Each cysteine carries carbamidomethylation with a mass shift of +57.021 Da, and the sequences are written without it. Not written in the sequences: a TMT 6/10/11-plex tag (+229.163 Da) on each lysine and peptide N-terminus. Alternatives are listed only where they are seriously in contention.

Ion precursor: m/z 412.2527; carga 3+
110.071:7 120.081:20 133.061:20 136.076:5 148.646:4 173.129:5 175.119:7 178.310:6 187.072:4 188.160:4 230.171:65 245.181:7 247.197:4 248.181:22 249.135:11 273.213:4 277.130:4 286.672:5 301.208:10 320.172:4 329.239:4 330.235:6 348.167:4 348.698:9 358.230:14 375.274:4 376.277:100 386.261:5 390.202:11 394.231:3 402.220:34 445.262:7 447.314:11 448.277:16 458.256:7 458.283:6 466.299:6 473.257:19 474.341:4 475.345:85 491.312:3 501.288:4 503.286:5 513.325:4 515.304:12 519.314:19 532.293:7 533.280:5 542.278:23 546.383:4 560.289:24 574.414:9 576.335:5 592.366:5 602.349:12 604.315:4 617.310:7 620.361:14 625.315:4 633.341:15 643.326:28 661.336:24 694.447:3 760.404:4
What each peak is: {"376.277": "y1 +K", "475.345": "y2 +V", "574.414": "y3 +V", "402.220": "b2 +GD", "473.257": "b3 +A", "560.289": "b4 +S", "661.336": "b5 +T", "760.404": "b6 +V", "542.278": "b4-H2O", "643.326": "b5-H2O", "445.262": "a3", "532.293": "a4", "633.341": "a5", "187.072": "internal-DA", "230.171": "cleaved tag"}
Assignment: GDASTVVK, probability 99%
Mods: only the fixed ones; Molecular formula: C48[13C]8H97N11[15N]2O17; Calculated mass: 1233.7334 Da; Mass error: +2.3 ppm; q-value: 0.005; Order not shown by the fragments: G1-D2

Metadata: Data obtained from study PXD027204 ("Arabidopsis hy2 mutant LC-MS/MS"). Sample species: Arabidopsis thaliana. Sample conditions: strain: Col-4; material: seedlings; genotype: wild type; medium: half-strength Murashige and Skoog, 1% sucrose, agar; fraction: 5. The proteins underwent trypsin digestion. Instrument: Orbitrap Fusion Lumos; fragmentation: HCD.